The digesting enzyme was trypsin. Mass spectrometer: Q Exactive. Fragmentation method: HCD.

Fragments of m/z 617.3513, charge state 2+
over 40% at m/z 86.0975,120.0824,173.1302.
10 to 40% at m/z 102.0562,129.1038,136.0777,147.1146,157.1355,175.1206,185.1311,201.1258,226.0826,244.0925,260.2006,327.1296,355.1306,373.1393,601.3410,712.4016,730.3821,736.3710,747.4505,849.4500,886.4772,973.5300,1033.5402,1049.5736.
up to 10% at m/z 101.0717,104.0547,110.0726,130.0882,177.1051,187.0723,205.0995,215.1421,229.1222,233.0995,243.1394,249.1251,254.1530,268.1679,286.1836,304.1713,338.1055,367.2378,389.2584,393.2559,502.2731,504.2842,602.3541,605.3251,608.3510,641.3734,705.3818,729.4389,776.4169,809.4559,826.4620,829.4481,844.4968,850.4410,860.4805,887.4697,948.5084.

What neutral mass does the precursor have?
1232.688 Da [(m/z − 1.00728) × 2].

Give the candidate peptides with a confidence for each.
1. IATVLMTEDIK (secure)

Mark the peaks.
| m/z | ion |
|---|---|
| 86.0975 | Imm-L/I |
| 102.0562 | Imm-E |
| 104.0547 | Imm-M |
| 129.1038 | y1-H2O |
| 130.0882 | y1-NH3 |
| 147.1146 | y1 |
| 157.1355 | a2 |
| 185.1311 | b2 |
| 260.2006 | y2 |
| 268.1679 | b3-H2O |
| 286.1836 | b3 |
| 367.2378 | b4-H2O |
| 605.3251 | y5 |
| 608.3510 | prec-H2O²⁺ |
| 736.3710 | y6 |
| 849.4500 | y7 |
| 948.5084 | y8 |
| 1049.5736 | y9 |

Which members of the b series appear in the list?
b2 and b3.

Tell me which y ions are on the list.
y1, y2, y5, y6, y7, y8 and y9.

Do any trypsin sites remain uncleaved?
It has none.

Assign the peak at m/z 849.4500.
The peak at m/z 849.4500 is assigned to y7, which represents the last 7 residues (LMTEDIK), charge 1+.